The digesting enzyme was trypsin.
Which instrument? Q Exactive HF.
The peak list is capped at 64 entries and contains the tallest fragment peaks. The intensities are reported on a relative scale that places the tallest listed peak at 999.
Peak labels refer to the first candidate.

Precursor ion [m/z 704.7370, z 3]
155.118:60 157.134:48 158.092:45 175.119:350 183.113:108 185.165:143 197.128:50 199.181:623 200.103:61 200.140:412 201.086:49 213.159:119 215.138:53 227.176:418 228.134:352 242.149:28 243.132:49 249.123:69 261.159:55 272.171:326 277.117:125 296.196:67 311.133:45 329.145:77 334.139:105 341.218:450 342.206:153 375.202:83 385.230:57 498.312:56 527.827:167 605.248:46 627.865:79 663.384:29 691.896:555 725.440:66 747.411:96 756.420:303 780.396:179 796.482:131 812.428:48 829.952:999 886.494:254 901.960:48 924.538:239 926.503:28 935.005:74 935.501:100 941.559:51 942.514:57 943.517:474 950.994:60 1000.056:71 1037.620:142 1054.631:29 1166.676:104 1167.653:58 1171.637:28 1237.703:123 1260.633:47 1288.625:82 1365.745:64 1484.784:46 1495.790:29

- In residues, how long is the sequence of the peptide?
  19 amino acid residues.

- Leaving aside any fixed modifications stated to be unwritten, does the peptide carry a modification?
  No, there is none to report.

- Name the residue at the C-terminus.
  R, that is, arginine.

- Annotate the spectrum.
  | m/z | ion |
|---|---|
| 158.092 | y1-NH3 |
| 175.119 | y1 |
| 185.165 | int. VI-CO |
| 199.181 | a2 |
| 200.103 | int. QA |
| 200.140 | int. LN-CO |
| 201.086 | int. AE |
| 213.159 | int. VI |
| 215.138 | int. EI-CO |
| 227.176 | b2 |
| 228.134 | int. LN |
| 242.149 | int. IQ |
| 243.132 | int. EI |
| 249.123 | int. FE-CO |
| 261.159 | int. IF |
| 277.117 | int. FE |
| 329.145 | int. EGAA |
| 334.139 | int. FEG |
| 341.218 | b3 |
| 375.202 | int. NIF |
| 385.230 | y3-NH3 |
| 498.312 | y4-NH3 |
| 527.827 | y9²⁺ |
| 627.865 | y11²⁺ |
| 663.384 | y12²⁺ |
| 691.896 | y13²⁺ |
| 725.440 | y6-NH3 |
| 747.411 | y14-H2O²⁺ |
| 756.420 | y14²⁺ |
| 796.482 | y7-NH3 |
| 829.952 | y15²⁺ |
| 886.494 | y16²⁺ |
| 924.538 | y8-NH3 |
| 935.005 | y17-NH3²⁺ |
| 935.501 | y17-NH3²⁺ isotope |
| 941.559 | y8 |
| 943.517 | y17²⁺ |
| 1000.056 | y18²⁺ |
| 1037.620 | y9-NH3 |
| 1171.637 | b11 |
| 1237.703 | y11-NH3 |

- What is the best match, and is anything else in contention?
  {"ILNIFEGAAEIQAQVIARR": 0.99}

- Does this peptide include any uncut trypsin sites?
  The sequence shows 1: after R18.

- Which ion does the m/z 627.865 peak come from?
  The identity of the m/z 627.865 peak is y11²⁺: the last 11 residues (AEIQAQVIARR), charge 2+.

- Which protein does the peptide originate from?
  (2S)-methylsuccinyl-CoA dehydrogenase (SAMN04488557_0101, A0A1I7MTN7, Hyphomicrobium facile), residues 535 to 553 (not unique: other genes encoding it, 1).

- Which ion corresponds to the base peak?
  m/z 829.952 is y15²⁺: the last 15 residues (FEGAAEIQAQVIARR), charge 2+.